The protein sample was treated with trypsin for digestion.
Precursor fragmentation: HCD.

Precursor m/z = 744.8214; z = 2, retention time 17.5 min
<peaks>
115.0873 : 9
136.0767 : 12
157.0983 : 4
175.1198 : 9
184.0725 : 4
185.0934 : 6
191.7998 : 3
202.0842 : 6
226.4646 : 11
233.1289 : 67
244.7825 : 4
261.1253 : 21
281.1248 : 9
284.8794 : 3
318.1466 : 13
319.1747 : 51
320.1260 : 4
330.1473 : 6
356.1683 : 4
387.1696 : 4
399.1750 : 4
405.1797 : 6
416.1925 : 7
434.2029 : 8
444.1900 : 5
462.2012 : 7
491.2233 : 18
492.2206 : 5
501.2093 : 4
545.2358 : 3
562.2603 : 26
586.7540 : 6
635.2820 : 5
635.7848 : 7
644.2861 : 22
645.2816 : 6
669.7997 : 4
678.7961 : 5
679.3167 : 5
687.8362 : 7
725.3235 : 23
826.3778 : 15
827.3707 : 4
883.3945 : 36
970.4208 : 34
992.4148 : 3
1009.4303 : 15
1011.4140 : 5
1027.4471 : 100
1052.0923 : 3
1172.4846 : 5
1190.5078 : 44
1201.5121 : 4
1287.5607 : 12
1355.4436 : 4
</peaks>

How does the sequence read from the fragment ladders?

The precursor, m/z 744.8214 with charge state 2+, has neutral mass 1487.628 Da.

In the y series, reading runs from the C-terminus and begins at water plus a proton (19.018):
y1 175.1198: +156.1020 = R
y3 319.1747: +144.0549 = possibly G + S (order not shown)
y4 434.2029: +115.0282 = D
y5 491.2233: +57.0204 = G
y6 562.2603: +71.0370 = A
y7 725.3235: +163.0632 = Y
y8 826.3778: +101.0543 = T
y9 883.3945: +57.0167 = G
y10 970.4208: +87.0263 = S
y11 1027.4471: +57.0263 = G
y12 1190.5078: +163.0607 = Y
y13 1287.5607: +97.0529 = P
Spacing between the final y ion and MH+: 201.07 = possibly N + S (order not shown)

b series read N-terminus first; origin at a proton (1.007):
b? 202.0842: +201.0769 = possibly N + S (order not shown)
b? 462.2012: +260.1170 = possibly L/I + M(+15.99), or P + Y (order not shown)

What the steps support is (201.0769 Da)PYGSGTYAGD(144.0549 Da)R; they leave the rest open.

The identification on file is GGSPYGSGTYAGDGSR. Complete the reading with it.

Gap 201.0769 -> GGS (201.075)
Gap 144.0549 -> GS (144.053)
The whole peptide comes to 1487.628 Da, against 1487.628 measured.

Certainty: firm, 99%
Fragment assignments: 175.1198: y1 | 319.1747: y3 | 434.2029: y4 | 491.2233: y5 | 562.2603: y6 | 725.3235: y7 | 826.3778: y8 | 883.3945: y9 | 970.4208: y10 | 1027.4471: y11 | 1190.5078: y12 | 1287.5607: y13 | 644.2861: y13 2+ | 202.0842: b3 | 462.2012: b5 | 416.1925: y4-H2O | 545.2358: y6-NH3 | 405.1797: y8-NH3 2+ | 1009.4303: y11-H2O | 586.7540: y12-H2O 2+ | 635.2820: y13-H2O 2+ | 678.7961: y14-H2O 2+ | 184.0725: b3-H2O | 281.1248: b4-H2O | 444.1900: b5-H2O | 501.2093: b6-H2O | 157.0983: SP-CO internal | 185.0934: SP internal | 233.1289: PY-CO internal | 261.1253: PY internal | 318.1466: PYG internal | 136.0767: immonium Y | 635.7848: y13-H2O 2+ iso1